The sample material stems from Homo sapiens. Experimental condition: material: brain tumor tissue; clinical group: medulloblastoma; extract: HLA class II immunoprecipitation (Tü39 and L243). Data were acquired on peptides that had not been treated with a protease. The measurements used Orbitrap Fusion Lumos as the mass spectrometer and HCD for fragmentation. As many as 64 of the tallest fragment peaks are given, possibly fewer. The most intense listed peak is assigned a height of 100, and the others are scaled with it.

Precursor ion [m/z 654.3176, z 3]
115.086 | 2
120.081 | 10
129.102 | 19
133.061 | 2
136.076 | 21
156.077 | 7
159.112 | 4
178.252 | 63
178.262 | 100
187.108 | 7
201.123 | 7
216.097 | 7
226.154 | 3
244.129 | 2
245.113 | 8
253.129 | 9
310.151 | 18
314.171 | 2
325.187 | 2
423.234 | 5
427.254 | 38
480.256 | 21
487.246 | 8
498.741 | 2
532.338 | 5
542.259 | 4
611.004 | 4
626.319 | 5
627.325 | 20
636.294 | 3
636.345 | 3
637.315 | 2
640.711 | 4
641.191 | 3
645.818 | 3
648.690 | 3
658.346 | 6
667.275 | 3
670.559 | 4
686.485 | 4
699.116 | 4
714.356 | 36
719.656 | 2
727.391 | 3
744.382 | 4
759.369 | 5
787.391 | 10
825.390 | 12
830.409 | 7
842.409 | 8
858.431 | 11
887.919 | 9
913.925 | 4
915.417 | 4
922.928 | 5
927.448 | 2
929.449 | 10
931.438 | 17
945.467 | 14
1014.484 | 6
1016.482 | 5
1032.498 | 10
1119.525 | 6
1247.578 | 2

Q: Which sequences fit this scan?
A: VSDSRLEASSSQSFGLGPH (99%)

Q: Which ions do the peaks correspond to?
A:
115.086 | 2 [?]
120.081 | 10 [F immonium]
129.102 | 19 [?]
133.061 | 2 [?]
136.076 | 21 [?]
156.077 | 7 [y1]
159.112 | 4 [a2]
178.252 | 63 [?]
178.262 | 100 [?]
187.108 | 7 [b2]
201.123 | 7 [?]
216.097 | 7 [internal SQ]
226.154 | 3 [?]
244.129 | 2 [?]
245.113 | 8 [?]
253.129 | 9 [y2]
310.151 | 18 [y3]
314.171 | 2 [y6^2]
325.187 | 2 [internal GLGP]
423.234 | 5 [y4]
427.254 | 38 [?]
480.256 | 21 [y5]
487.246 | 8 [?]
498.741 | 2 [?]
532.338 | 5 [?]
542.259 | 4 [?]
611.004 | 4 [?]
626.319 | 5 [?]
627.325 | 20 [y6]
636.294 | 3 [?]
636.345 | 3 [?]
637.315 | 2 [?]
640.711 | 4 [?]
641.191 | 3 [?]
645.818 | 3 [?]
648.690 | 3 [?]
658.346 | 6 [b6]
667.275 | 3 [?]
670.559 | 4 [?]
686.485 | 4 [?]
699.116 | 4 [?]
714.356 | 36 [y7]
719.656 | 2 [?]
727.391 | 3 [?]
744.382 | 4 [?]
759.369 | 5 [?]
787.391 | 10 [b7]
825.390 | 12 [y8-NH3]
830.409 | 7 [y16^2]
842.409 | 8 [y8]
858.431 | 11 [b8]
887.919 | 9 [y17^2]
913.925 | 4 [?]
915.417 | 4 [?]
922.928 | 5 [y18-NH3^2]
927.448 | 2 [b9-H2O]
929.449 | 10 [y9]
931.438 | 17 [y18^2]
945.467 | 14 [b9]
1014.484 | 6 [b10-H2O]
1016.482 | 5 [y10]
1032.498 | 10 [b10]
1119.525 | 6 [b11]
1247.578 | 2 [b12]

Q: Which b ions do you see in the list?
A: b2, b6, b7, b8, b9, b10, b11 and b12.